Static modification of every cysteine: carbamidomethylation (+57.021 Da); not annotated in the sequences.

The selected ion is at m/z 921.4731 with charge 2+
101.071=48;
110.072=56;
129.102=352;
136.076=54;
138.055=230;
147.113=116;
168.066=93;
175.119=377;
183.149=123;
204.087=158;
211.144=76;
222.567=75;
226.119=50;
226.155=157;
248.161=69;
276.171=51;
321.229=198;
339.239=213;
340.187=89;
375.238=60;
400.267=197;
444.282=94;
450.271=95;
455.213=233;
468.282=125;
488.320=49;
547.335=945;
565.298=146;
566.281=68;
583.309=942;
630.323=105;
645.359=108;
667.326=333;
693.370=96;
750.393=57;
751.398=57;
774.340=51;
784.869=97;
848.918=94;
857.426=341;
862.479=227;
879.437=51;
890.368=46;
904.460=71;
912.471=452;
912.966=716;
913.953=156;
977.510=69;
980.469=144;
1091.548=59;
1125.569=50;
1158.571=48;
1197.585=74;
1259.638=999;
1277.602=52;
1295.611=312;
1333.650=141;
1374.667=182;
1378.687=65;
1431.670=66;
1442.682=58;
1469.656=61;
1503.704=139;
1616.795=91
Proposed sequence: KPIEDPANDTVDFPKR
Posterior probability: 99%
Modifications: none
Formula: C81H128N22O27
Species: Homo sapiens
Observed mass: 1840.932 Da
Stretches of unproven order: P6-A7, T10-D12, P14-K15
Peak labels: 175.119: y1, 183.149: internal PI-CO, 211.144: internal PI, 226.155: b2, 321.229: b3-H2O, 339.239: b3, 340.187: internal PIE, 400.267: y3, 450.271: b4-H2O, 455.213: internal PIED, 468.282: b4, 547.335: y4, 565.298: b5-H2O, 566.281: b5-NH3, 583.309: b5, 630.323: y11(2+), 751.398: b7, 848.918: y15-NH3(2+), 857.426: y15(2+), 862.479: y7, 912.471: p-H2O(2+), 912.966: p-NH3(2+), 977.510: y8, 980.469: b9, 1091.548: y9, 1259.638: y11, 1277.602: b12-H2O, 1295.611: b12, 1374.667: y12, 1442.682: b13, 1503.704: y13, 1616.795: y14
Probable second peptide in the scan: FKVDNDENEHQLSLR, charge 2, m/z 922.45; its peaks: 276.171: b2, 375.238: b3, 488.320: y4, 1125.569: y9, 1469.656: y12

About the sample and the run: Sample organism: Homo sapiens. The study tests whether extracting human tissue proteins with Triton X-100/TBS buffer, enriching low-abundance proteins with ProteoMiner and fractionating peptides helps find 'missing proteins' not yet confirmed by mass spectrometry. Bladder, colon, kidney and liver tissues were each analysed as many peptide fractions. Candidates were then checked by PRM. Sample details: material: bladder tissue; method: LC-MS/MS, Q Exactive HF. The digesting enzyme was trypsin. Fragmentation | HCD.